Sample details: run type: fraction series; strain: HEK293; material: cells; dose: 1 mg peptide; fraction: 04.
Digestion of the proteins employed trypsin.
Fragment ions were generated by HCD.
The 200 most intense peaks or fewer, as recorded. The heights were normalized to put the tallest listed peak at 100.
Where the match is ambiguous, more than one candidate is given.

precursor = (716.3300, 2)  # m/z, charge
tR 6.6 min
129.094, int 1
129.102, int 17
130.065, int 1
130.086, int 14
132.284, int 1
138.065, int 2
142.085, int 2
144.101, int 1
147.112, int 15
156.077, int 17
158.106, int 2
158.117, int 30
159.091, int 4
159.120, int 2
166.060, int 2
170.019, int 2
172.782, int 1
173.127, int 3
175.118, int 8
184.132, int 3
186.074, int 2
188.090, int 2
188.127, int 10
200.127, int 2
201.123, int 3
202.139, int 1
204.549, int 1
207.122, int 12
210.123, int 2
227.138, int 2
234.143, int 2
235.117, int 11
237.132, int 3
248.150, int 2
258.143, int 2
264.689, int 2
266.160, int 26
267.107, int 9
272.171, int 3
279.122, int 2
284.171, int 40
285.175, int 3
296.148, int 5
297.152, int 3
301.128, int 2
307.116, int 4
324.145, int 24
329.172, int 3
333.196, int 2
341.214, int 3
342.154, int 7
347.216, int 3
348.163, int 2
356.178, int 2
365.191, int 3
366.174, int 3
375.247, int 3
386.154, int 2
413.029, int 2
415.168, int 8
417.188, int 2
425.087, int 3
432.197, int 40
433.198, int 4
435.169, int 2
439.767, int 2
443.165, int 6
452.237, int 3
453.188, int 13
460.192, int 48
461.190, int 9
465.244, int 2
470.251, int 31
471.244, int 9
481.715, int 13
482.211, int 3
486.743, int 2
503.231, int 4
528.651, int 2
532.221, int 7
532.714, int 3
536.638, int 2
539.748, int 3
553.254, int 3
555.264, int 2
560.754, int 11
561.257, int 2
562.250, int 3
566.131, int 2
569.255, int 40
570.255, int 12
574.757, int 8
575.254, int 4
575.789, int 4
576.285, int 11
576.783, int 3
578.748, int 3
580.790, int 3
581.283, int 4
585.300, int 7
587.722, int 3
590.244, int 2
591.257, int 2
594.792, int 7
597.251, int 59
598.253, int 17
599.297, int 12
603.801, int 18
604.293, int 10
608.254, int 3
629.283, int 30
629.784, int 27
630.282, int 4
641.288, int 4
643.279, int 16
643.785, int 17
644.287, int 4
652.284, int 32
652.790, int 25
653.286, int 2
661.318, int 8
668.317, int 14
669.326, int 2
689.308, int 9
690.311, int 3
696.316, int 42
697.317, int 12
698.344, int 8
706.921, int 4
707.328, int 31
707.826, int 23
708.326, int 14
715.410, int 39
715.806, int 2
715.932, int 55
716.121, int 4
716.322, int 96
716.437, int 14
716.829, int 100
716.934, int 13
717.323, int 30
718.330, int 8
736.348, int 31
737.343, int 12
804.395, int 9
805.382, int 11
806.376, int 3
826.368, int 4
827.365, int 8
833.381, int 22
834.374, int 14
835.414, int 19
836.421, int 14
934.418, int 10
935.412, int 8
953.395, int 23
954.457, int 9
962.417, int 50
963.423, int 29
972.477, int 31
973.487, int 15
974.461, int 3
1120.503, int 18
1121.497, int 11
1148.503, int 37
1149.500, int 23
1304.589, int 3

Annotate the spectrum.
129.102 → y1-H2O
130.086 → y1-NH3
147.112 → y1
159.091 → imm(W)
207.122 → int(PH-CO)
235.117 → int(PH)
237.132 → int(HV)
266.160 → y2-H2O
267.107 → int(HE)
284.171 → y2
285.175 → y2 isotope
296.148 → int(WH-CO)
324.145 → int(WH)
348.163 → int(VHE-H2O)
366.174 → int(VHE)
417.188 → b7 2+
432.197 → a4
433.198 → a4 isotope
443.165 → b4-NH3
452.237 → y3-H2O
453.188 → int(HEW)
460.192 → b4
461.190 → b4 isotope
470.251 → y3
471.244 → int(PHHV)
481.715 → b8 2+
486.743 → y7 2+
503.231 → int(HVHE)
555.264 → y8 2+
569.255 → a5
570.255 → a5 isotope
574.757 → b9 2+
575.254 → b9 2+ isotope
581.283 → y4-H2O
590.244 → int(HEWH)
594.792 → y9-H2O 2+
597.251 → b5
598.253 → b5 isotope
599.297 → y4
603.801 → y9 2+
643.279 → b10 2+
643.785 → b10 2+ isotope
644.287 → b10 2+ 2nd isotope
696.316 → b6
697.317 → b6 isotope
707.328 → p-H2O 2+
707.826 → p-H2O 2+ isotope
708.326 → p-H2O 2+ 2nd isotope
736.348 → y5
737.343 → int(PHHVHE)
805.382 → a7
833.381 → b7
835.414 → y6
836.421 → y6 isotope
954.457 → y7-H2O
962.417 → b8
963.423 → b8 isotope
972.477 → y7
973.487 → y7 isotope
1120.503 → a9
1121.497 → a9 isotope
1148.503 → b9
1149.500 → b9 isotope

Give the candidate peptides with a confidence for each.
#1 [Gln->pyro-Glu]-QNPHHVHEWHK	0.90